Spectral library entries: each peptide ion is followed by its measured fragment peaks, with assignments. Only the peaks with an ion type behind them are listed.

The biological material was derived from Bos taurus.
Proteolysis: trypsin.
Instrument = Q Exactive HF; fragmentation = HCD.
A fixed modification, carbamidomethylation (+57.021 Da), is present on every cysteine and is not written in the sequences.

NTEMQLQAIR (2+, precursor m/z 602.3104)
mass=175.119;height=999 "y1"
mass=216.098;height=616 "b2"
mass=327.131;height=461 "b3-H2O"
mass=487.302;height=311 "y4"
mass=728.441;height=329 "y6"
mass=859.491;height=691 "y7"
mass=988.524;height=386 "y8"
Match probability: 99%